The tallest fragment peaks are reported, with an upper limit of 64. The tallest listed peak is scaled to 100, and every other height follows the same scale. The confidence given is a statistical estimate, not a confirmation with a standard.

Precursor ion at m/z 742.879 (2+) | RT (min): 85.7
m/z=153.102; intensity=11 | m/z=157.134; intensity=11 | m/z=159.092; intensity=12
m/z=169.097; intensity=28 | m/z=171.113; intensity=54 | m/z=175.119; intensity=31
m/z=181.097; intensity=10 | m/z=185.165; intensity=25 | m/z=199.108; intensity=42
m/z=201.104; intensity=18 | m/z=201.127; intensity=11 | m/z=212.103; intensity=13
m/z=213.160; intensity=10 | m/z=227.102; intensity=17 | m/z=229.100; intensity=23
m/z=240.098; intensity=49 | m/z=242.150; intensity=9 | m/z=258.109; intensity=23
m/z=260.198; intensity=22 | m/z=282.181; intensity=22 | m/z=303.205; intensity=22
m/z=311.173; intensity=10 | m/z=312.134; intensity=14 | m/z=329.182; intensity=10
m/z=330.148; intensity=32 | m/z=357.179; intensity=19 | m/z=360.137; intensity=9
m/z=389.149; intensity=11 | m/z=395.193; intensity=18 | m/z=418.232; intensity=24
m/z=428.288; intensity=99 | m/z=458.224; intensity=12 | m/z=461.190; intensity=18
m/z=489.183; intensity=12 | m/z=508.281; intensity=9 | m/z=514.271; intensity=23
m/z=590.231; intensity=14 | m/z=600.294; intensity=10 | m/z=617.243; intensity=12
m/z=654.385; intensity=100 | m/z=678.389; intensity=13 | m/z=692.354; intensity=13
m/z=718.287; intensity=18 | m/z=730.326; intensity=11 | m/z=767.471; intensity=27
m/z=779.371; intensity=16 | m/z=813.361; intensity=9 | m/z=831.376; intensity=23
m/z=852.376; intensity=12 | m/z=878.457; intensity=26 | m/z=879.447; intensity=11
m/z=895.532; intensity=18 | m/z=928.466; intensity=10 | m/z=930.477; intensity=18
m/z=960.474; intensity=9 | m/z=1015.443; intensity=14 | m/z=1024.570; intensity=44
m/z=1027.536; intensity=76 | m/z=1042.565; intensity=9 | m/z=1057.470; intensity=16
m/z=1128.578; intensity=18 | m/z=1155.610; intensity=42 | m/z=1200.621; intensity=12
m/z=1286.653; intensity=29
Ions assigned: y2+ (260.198), y4+ (428.288), y6+ (654.385), y7+ (767.471), y8+ (895.532), y9+ (1024.570), y10+ (1155.610), y11+ (1286.653), y12++ (692.354), b2+ (199.108), b3+ (330.148), b4+ (461.190), b5+ (590.231), b6+ (718.287), b7+ (831.376), b9+ (1057.470), b2-H2O+ (181.097), b3-H2O+ (312.134), b7-H2O+ (813.361), a2+ (171.113), int. PA (169.097), int. PM-CO (201.104), int. PE (227.102), int. PM (229.100), int. EQ-H2O (240.098), int. QL (242.150), int. EQ (258.109), int. PAI (282.181), int. MEQ (389.149), int. PEPA (395.193), int. PMME (489.183), int. PEPAI (508.281), int. PMMEQ (617.243), int. PMMEQL (730.326)
Candidate peptides: {"TPMMEQLPEPAIK": "near certain"}
Molecular formula: C65H109N15O20S2; Monoisotopic mass: 1483.7415 Da; Matched intensity: 64%; Backbone bonds with an ion: 9 of 12; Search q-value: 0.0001; Precursor neutral mass: 1483.743 Da; Stretches of unproven order: P8-E9, P10-A11, I12-K13

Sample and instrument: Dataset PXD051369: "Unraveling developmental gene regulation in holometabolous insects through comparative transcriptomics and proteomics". The sample was sourced from Bombyx mori. Conditions of this sample: material: whole animal; time: egg, freshly laid (white); stage: egg. Digestion: trypsin. MS instrument: Orbitrap Exploris 480 | fragmentation: HCD.